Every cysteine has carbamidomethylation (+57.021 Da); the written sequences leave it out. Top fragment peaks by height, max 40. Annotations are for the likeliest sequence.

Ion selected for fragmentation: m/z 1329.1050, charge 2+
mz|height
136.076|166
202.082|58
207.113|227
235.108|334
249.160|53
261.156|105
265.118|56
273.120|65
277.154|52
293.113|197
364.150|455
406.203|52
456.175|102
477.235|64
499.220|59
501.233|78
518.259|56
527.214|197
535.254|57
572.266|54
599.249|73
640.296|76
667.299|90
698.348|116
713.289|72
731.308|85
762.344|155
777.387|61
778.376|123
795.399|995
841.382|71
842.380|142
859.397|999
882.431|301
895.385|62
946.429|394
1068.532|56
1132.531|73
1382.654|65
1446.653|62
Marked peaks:
859.397  y7
795.399  y7-CH4SO
364.150  b3
946.429  y8
235.108  b2
882.431  y8-CH4SO
207.113  a2
293.113  YE internal
527.214  b4
136.076  imm(Y)
762.344  y6
698.348  y6-CH4SO
261.156  y2
456.175  YEY internal
501.233  y4-NH3
640.296  b5
1132.531  y10
599.249  PPM[Oxidation]QE internal
713.289  PPM[Oxidation]QEN internal
273.120  NSA internal
1382.654  y13-CH4SO
895.385  b8-NH3
1446.653  y13
499.220  a4
202.082  NS internal
1068.532  y10-CH4SO
265.118  YE-CO internal
518.259  y4
249.160  YI-CO internal
277.154  YI internal
Suggested sequence: AYEYINSALDAGEQSVSPPM[Oxidation]QENK
Reliability: secure
PTMs: oxidation on M20; Molecular formula: C113H173N29O43S; Bonds covered: 11 of 23; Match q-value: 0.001; Protein: MICOS complex subunit MIC13 (LOC118268096, A0A9R0D2Y1); Measured neutral mass: 2656.195 Da

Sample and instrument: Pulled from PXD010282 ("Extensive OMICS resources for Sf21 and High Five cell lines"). Species listed for the study: Spodoptera frugiperda and Trichoplusia ni. Sample details: strain: Sf21; material: cells; extract: tryptic peptides, high pH reversed-phase prefractionated; method: MaxQuant Andromeda peak list, HCD FTMS. Digestion was done with trypsin. Fragment m/z values are singly charged equivalents where a charge could be assigned, and as recorded otherwise.